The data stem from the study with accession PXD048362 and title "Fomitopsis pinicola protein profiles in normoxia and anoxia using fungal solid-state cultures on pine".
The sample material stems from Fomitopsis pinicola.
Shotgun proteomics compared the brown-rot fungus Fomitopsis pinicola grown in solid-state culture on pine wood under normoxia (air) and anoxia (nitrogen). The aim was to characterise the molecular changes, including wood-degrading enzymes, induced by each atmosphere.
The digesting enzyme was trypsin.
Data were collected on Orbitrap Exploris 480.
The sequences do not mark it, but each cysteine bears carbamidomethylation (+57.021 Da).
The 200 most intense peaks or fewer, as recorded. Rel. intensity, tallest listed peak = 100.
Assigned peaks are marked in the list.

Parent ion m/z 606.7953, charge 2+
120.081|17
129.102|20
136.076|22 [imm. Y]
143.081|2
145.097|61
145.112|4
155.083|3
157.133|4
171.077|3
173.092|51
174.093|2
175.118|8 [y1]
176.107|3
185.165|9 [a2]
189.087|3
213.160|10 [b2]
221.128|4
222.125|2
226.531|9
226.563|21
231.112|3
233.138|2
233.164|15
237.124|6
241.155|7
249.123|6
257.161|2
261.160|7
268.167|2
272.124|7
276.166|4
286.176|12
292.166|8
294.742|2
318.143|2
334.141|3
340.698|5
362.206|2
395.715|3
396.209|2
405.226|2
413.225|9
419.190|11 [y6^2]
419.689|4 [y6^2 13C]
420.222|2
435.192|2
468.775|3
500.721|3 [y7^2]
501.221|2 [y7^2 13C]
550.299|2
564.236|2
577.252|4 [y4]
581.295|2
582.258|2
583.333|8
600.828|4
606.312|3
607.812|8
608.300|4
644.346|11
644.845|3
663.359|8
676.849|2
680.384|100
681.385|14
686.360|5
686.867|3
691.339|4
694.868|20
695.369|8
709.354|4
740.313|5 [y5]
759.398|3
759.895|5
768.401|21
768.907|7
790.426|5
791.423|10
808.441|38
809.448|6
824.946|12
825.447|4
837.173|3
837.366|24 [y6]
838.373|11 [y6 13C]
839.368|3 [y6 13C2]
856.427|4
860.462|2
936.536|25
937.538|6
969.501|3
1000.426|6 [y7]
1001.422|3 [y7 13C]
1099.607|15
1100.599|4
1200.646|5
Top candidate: VLYPYQNCR (prob. 90%)
Modified residues: only the fixed ones
Chemical formula: C54H81N15O15S
Calculated monoisotopic mass: 1211.5757 Da
Precursor error: +0.3 ppm
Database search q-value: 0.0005
Measured neutral mass: 1211.576 Da
Further peaks fit a co-eluting peptide: TALFTSTYKQPGLHTR/3 at m/z 607.66, with b2 173.092, y2 276.166, b3 286.176, y3 413.225, y5 583.333, y6 680.384, y7 808.441, y8 936.536, y9 1099.607, y10 1200.646